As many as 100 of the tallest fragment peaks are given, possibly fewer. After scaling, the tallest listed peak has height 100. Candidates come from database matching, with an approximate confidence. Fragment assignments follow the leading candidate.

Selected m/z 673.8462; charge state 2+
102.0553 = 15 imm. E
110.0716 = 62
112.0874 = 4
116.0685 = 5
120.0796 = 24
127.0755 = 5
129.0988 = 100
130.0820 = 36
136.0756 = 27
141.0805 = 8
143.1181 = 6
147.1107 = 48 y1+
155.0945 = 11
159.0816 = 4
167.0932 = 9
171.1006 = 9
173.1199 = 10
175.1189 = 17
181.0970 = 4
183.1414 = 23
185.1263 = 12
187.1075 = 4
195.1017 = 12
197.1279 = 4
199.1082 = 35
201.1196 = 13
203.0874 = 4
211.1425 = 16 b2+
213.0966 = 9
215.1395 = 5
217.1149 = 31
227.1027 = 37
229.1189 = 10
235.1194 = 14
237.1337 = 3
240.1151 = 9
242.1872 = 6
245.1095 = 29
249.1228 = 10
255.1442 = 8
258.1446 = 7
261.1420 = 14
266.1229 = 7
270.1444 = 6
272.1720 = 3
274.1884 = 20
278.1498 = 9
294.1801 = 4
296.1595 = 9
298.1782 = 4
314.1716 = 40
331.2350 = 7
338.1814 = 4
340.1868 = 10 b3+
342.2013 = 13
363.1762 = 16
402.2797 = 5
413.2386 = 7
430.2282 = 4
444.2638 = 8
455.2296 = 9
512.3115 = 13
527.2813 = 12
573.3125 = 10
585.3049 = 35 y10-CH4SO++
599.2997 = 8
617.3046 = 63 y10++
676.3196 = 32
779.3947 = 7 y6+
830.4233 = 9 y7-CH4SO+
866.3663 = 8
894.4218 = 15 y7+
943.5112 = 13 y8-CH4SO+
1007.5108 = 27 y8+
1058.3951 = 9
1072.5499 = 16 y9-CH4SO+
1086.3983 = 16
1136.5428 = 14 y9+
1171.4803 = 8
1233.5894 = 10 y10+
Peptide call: IPELDDEM(+15.99)LKK
Match probability: 0.99
Competing matches: none in contention
Modified residues: oxidation on M8
Theoretical neutral mass: 1345.6799 Da
Intensity explained: 24%
Bonds covered: 6 of 10
Taxon: Campylobacter jejuni
Precursor neutral mass: 1345.678 Da
Residues whose order the peaks leave open: D6-K10

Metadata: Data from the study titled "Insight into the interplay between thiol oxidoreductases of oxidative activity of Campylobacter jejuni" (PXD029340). Source organism: Campylobacter jejuni subsp. jejuni 81116. The study characterises the oxidative Dsb disulfide-bond system of Campylobacter jejuni, combining structural and biochemical work on two monomeric DsbA proteins. Comparative proteomics of periplasmic extracts compared wild-type cells with a double mutant lacking DsbA1 and C8J_1298, with three biological replicates each, to identify Dsb substrates. The sample: strain: 81116; genome: CP000814; material: cells; extract: periplasmic proteins (osmotic shock, TCA precipitation); medium: BHI with 5% fetal bovine serum; time: 16-18 h; setting: microaerobic, 37 °C. Enzyme: trypsin. The data come from Q Exactive.